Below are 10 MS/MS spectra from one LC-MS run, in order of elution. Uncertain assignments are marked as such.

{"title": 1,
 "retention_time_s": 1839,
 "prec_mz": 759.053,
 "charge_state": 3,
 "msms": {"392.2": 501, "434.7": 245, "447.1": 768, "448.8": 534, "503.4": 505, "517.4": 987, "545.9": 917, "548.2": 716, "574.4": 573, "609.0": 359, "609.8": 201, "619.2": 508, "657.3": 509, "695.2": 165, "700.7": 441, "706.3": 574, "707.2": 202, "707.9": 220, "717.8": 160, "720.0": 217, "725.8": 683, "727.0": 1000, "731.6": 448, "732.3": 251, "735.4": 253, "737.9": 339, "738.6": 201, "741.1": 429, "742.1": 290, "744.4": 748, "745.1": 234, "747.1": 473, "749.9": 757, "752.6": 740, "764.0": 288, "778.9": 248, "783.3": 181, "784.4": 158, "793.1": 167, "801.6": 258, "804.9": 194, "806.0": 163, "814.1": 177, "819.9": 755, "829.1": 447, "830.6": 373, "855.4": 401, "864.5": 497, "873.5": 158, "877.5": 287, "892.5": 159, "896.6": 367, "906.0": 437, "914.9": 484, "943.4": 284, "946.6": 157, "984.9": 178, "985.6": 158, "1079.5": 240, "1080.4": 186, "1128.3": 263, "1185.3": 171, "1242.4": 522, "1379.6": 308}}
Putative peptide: [+229.1629]-RVLGQLHGGPSSC[+47.9847]SATGTNR
Confidence: 85%
Could also be: anything else [15%]
Assigned peaks: b7++ (517.4) | b8++ (545.9) | y4 (447.1) | y5 (548.2) | y7 (706.3) | b9++ (574.4) | b6++ (448.8) | y13 (1242.4) | y6 (619.2) | b5++ (392.2) | b15++ (864.5) | b16++ (914.9) | y15++ (747.1) | b14++ (829.1) | b6 (896.6) | y14 (1379.6) | b17++ (943.4) | y11 (1128.3) | y7 isotope (707.2) | b5 (783.3) | b18-H2O++ (984.9) | y12 (1185.3)

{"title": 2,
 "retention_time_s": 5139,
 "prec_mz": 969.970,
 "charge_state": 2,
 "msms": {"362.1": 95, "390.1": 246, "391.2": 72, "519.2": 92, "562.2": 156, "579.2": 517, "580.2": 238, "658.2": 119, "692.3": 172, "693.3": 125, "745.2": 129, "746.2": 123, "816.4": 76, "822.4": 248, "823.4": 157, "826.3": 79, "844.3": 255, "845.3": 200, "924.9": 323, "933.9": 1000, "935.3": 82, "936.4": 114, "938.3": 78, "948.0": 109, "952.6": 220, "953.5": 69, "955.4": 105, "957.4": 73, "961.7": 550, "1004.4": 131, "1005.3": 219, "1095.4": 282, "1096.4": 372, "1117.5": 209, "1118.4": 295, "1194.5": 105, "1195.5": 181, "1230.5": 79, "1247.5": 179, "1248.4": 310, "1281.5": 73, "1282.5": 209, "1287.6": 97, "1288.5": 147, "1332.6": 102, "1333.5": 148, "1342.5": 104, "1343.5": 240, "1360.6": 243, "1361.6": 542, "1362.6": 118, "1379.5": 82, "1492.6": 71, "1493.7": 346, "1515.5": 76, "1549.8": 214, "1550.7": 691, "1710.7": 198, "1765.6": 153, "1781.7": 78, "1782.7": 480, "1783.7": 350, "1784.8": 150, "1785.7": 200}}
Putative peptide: no reliable match

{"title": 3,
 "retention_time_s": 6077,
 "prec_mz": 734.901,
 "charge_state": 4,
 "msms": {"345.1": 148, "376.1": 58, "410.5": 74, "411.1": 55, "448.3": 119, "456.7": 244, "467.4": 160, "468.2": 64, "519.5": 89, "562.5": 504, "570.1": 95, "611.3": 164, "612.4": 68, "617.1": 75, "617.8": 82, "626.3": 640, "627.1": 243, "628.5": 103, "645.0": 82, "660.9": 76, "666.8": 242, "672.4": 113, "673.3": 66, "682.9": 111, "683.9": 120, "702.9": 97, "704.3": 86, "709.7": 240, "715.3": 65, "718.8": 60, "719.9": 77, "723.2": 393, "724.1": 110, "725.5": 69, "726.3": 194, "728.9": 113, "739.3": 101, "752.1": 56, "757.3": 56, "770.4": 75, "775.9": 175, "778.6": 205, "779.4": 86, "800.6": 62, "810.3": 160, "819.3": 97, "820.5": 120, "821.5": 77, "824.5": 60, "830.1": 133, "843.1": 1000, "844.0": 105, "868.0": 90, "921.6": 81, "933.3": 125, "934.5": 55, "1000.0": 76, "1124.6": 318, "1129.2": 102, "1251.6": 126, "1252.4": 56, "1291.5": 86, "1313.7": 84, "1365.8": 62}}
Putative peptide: [+229.1629]-AQIHGGILRLPAVEPTDQAQYLC[+57.0215]R as its M+1 isotope
Confidence: 99%
Assigned peaks: b14++ (843.1) | y10++ (626.3) | b14+++ (562.5) | b17+++ (666.8) | b13++ (778.6) | y13++ or b20+++ (775.9) | y4 (611.3) | y6 (810.3) | y10 (1251.6) | y3 (448.3) | b12++ (728.9) | b16+++ (628.5) | y20++ (1129.2) | y5 (739.3) | b22+++ (868.0) | b13+++ (519.5) | b10++ (645.0) | b12-H2O++ (719.9) | y4 isotope (612.4) | y18+++ (715.3) | y14++ (824.5) | y10 isotope (1252.4) | b2-H2O (411.1)

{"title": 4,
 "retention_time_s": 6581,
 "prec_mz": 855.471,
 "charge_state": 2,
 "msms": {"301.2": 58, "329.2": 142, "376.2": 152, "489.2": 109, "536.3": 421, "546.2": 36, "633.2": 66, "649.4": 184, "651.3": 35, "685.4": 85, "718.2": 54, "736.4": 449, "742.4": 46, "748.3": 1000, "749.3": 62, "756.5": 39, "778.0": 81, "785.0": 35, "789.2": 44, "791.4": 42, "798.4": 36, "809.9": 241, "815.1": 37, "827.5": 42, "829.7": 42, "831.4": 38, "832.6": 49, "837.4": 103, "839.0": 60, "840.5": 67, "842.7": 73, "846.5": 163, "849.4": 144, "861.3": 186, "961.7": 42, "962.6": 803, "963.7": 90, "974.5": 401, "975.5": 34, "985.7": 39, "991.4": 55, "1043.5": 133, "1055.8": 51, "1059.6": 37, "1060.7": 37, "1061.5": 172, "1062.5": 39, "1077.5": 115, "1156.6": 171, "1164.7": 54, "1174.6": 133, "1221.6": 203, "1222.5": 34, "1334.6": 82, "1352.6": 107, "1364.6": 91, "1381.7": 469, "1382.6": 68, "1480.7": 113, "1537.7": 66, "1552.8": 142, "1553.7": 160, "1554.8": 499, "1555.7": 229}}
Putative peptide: [+229.1629]-VC[+57.0215]GSN[+0.9840]LLSIC[+57.0215]K[+229.1629]
Confidence: 99%
Assigned peaks: b5 (748.3) | y6 (962.6) | y10 (1381.7) | y4 (736.4) | y2 (536.3) | b7 (974.5) | y9 (1221.6) | b6 (861.3) | y3 (649.4) | b8 (1061.5) | b9-H2O (1156.6) | prec-H2O++ (846.5) | y1 (376.2) | y5 (849.4) | b1 (329.2) | b8-H2O (1043.5) | b9 (1174.6) | y7 (1077.5) | b2 (489.2) | y10-NH3 (1364.6) | y6 isotope (963.7) | b10 (1334.6) | y10 isotope (1382.6) | b4 (633.2) | b5 isotope (749.3) | a1 (301.2) | y8 (1164.7) | y5-NH3 (832.6) | b8 isotope (1062.5) | y7-H2O (1059.6) | b3 (546.2) | y9 isotope (1222.5) | b7 isotope (975.5)

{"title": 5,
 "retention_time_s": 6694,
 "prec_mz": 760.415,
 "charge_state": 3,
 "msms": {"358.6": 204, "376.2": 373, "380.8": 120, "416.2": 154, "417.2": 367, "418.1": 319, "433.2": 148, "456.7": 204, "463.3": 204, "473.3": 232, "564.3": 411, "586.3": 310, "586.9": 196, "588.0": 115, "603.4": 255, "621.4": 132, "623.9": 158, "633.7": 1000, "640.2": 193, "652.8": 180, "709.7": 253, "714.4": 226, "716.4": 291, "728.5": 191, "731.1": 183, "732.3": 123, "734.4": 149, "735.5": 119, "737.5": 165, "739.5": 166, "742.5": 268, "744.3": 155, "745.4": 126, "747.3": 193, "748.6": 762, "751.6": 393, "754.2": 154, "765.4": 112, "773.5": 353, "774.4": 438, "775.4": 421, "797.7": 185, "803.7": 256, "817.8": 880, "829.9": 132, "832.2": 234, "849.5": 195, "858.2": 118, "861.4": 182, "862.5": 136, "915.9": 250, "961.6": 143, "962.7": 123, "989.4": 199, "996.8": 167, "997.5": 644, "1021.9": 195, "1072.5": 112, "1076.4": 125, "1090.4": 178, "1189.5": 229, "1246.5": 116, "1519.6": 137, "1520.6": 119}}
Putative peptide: [+229.1629]-GSTLSQWSLGN[+0.9840]GTPVTSK[+229.1629]
Confidence: 95%
Assigned peaks: y17++ (997.5) | y3 (564.3) | b13-H2O++ (751.6) | y1 (376.2) | b9-H2O++ (586.3) | y5-H2O (742.5) | b12++ (709.7) | b9 (1189.5) | y2 (463.3) | b7 (989.4) | b15-H2O++ (849.5) | y6 (861.4) | y9 (1090.4) | b10++ (623.9) | b13 (1519.6) | b8 (1076.4) | y5++ (380.8) | b13 isotope (1520.6) | b10 (1246.5)

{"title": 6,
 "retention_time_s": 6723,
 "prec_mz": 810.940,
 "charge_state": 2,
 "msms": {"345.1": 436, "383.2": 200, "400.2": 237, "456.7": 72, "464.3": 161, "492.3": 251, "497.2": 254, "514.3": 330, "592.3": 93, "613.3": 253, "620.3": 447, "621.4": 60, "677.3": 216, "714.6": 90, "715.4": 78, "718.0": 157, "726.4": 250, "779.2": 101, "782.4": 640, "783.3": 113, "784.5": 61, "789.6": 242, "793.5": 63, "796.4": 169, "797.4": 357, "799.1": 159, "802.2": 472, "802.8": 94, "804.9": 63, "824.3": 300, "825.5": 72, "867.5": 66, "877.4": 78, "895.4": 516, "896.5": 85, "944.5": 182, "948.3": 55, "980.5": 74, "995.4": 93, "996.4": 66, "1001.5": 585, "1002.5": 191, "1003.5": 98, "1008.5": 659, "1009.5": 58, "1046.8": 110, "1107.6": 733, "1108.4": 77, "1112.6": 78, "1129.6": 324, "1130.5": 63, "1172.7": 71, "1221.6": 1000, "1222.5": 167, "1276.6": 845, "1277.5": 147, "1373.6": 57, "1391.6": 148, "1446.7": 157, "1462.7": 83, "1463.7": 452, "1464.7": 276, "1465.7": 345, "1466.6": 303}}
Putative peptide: [+229.1629]-DFQGFALVNPQR
Confidence: 99%
Assigned peaks: b9 (1221.6) | y11 (1276.6) | b8 (1107.6) | b7 (1008.5) | y9 (1001.5) | b6 (895.4) | prec-H2O++ (802.2) | b3 (620.3) | b1 (345.1) | y7 (797.4) | y4 (514.3) | y10 (1129.6) | b5 (824.3) | y4-NH3 (497.2) | y5 (613.3) | b2 (492.3) | y6 (726.4) | y3 (400.2) | b4 (677.3) | y3-NH3 (383.2) | y9 isotope (1002.5) | y8 (944.5) | a5 (796.4) | b9 isotope (1222.5) | a2 (464.3) | b11 (1446.7) | y11 isotope (1277.5) | a3 (592.3) | b6 isotope (896.5) | b6-H2O (877.4) | y10-NH3 (1112.6) | b8 isotope (1108.4) | a7 (980.5) | b5 isotope (825.5) | a6 (867.5) | y10 isotope (1130.5) | b3 isotope (621.4) | b7 isotope (1009.5)

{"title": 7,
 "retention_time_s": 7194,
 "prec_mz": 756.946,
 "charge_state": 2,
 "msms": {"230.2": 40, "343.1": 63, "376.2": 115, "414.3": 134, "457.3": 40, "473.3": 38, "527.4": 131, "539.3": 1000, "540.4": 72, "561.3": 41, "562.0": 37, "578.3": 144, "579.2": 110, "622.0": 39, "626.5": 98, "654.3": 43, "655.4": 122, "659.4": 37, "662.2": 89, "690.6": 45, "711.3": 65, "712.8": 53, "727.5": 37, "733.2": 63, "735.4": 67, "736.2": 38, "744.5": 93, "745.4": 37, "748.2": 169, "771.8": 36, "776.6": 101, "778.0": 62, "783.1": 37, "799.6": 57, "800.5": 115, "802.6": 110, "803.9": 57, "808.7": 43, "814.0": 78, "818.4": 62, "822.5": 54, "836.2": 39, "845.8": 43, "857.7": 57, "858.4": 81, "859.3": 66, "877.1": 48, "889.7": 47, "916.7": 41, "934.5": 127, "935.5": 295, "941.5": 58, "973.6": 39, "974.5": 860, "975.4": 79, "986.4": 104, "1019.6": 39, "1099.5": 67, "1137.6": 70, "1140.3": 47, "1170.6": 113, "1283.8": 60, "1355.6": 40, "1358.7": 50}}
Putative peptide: [+229.1629]-LAIQFGN[+0.9840]YK[+229.1629]
Confidence: 99%
Assigned peaks: y2 (539.3) | b7 (974.5) | prec-H2O++ (748.2) | b2 (414.3) | b3 (527.4) | b4 (655.4) | y1 (376.2) | y8 (1170.6) | b5 (802.6) | y6 (986.4) | y5 (858.4) | b7 isotope (975.4) | y2 isotope (540.4) | b8 (1137.6) | y7 (1099.5) | y4 (711.3) | b1 (343.1) | y3 (654.3)

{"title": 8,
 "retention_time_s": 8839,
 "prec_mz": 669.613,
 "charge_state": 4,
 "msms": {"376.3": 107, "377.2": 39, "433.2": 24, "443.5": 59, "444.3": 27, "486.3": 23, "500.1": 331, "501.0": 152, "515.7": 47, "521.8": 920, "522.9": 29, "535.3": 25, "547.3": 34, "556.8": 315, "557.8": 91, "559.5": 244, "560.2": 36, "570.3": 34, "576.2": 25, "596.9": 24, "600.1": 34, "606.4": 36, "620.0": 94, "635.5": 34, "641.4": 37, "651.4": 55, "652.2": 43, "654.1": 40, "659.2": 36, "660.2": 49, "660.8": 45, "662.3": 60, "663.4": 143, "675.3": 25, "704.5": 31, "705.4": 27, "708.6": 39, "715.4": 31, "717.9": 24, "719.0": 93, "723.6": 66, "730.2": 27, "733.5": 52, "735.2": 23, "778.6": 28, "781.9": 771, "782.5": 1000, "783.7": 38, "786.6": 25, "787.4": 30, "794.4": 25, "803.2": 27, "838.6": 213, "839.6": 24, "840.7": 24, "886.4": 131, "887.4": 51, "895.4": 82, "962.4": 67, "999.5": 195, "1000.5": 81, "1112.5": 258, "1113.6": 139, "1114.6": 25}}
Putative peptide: [+229.1629]-SQYDYILPQVSFTAVGYHK[+229.1629] as its M+1 isotope
Confidence: 98%
Assigned peaks: y12+++ (521.8) | y12++ (781.9) | b7++ (556.8) | b7 (1112.5) | y13+++ (559.5) | y13++ (838.6) | b6 (999.5) | b7 isotope (1113.6) | b5 (886.4) | y1 (376.3) | y9++ (620.0) | b10++ (719.0) | y14++ (895.4) | b6 isotope (1000.5) | b5 isotope (887.4) | y1 isotope (377.2) | y4-H2O (715.4)

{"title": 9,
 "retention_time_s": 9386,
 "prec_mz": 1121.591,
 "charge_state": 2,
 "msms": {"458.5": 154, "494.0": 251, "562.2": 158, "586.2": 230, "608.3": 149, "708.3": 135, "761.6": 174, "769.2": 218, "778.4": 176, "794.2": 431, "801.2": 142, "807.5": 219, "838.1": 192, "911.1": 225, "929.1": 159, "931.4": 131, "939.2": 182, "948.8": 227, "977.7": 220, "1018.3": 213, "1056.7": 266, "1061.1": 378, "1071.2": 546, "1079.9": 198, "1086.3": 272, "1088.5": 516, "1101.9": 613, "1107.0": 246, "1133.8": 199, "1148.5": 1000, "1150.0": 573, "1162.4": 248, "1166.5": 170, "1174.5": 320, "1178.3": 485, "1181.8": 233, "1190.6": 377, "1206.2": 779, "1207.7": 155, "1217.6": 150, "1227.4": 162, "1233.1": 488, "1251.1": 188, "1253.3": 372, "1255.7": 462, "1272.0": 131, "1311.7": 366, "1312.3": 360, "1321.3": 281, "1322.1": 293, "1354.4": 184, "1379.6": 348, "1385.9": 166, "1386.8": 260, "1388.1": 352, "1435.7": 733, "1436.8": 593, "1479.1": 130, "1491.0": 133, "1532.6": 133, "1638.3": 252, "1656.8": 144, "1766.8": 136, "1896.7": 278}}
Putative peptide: [+229.1629]-VQEGYPMQIEQFWK[+229.1629] as its M+1 isotope
Confidence: 35%
Could also be: anything else [65%]
Assigned peaks: y9 (1435.7) | y9 isotope (1436.8) | b8 (1162.4) | b3 (586.2) | a5 (778.4) | y2 (562.2) | y7 (1207.7) | y12-H2O (1766.8) | b11 (1532.6)

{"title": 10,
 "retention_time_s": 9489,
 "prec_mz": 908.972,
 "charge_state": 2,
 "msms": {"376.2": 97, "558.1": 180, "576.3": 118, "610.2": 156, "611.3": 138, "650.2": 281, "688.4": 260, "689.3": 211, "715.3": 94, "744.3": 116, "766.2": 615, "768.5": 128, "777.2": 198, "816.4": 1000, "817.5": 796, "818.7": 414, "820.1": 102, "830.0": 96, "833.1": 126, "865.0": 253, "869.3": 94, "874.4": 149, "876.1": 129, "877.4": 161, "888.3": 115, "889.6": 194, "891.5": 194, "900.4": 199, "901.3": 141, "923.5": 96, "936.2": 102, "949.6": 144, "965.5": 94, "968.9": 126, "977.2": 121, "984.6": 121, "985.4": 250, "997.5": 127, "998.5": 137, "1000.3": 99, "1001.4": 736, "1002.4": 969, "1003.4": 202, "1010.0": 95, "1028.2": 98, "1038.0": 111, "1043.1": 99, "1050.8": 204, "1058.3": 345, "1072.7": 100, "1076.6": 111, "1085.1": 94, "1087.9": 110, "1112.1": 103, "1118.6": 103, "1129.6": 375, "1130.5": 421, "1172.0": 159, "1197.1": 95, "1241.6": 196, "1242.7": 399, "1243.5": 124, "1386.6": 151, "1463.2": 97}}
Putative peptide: [+229.1629]-TMLLQPAGSLGSYSY
Confidence: 65%
Could also be: anything else [35%]
Assigned peaks: b5 (816.4) | y10 (1001.4) | y12 (1242.7) | y11 (1129.6) | b4 (688.4) | y6 (689.3) | b10 (1241.6) | y12 isotope (1243.5) | b7 (984.6) | y5 (576.3)

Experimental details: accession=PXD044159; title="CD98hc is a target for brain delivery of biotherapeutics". The sample was prepared from Homo sapiens. Cleaved with trypsin. MS2 spectra: CID, acquired on Orbitrap Fusion. Fragments were measured at unit resolution, so match them within 0.5 m/z.